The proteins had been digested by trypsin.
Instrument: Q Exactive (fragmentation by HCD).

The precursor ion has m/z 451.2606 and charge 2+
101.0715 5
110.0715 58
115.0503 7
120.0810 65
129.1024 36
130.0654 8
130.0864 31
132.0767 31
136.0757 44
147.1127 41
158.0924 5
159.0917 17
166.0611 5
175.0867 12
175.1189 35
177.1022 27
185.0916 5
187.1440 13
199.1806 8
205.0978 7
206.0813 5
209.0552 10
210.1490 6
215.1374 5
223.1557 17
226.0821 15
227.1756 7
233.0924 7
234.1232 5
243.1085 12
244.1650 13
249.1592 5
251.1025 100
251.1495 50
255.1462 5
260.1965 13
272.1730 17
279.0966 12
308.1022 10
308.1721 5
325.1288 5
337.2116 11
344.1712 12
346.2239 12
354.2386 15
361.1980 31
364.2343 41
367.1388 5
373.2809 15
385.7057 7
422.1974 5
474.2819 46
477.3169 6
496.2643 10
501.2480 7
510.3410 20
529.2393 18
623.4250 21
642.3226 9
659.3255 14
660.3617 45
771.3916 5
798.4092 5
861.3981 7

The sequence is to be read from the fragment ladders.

For precursor m/z 451.2606 and charge 2+: neutral mass 900.507 Da.

y series | from C-terminus | start H2O + H+ (19.018):
y1 147.1127: +128.0949 = K
y2 260.1965: +113.0838 = L/I
y3 373.2809: +113.0844 = L/I
y4 510.3410: +137.0601 = H
y5 623.4250: +113.0840 = L/I
Between the last y ion and the whole peptide (MH+): 278.09 = a mass that would fit D + Y, or F + M, or M + M(+15.99)

b series from the N-terminal end, starting value H+ (1.007):
b2 279.0966: +278.0893 = a mass that would fit D + Y, or F + M, or M + M(+15.99)
b4 529.2393: +250.1427 = a mass that would fit H + L/I
b5 642.3226: +113.0833 = L/I
Spacing between the final b ion and MH+ minus water: 241.18 = a mass that would fit K + L/I

What the steps support is [278.0893 Da]LHLLK; they leave the rest open. L = Leu or Ile.

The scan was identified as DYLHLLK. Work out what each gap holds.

278.0893 = DY (calculated 278.090)
The peptide's calculated mass is 900.507 Da.

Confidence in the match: very strong
Ions assigned: Imm-H = 110.0715, y1-H2O+ = 129.1024, y1-NH3+ = 130.0864, Imm-Y = 136.0757, y1+ = 147.1127, a2+ = 251.1025, y2+ = 260.1965, b2+ = 279.0966, LHL internal = 364.2343, y3+ = 373.2809, LHLL internal = 477.3169, a4+ = 501.2480, y4+ = 510.3410, b4+ = 529.2393, y5+ = 623.4250, b5+ = 642.3226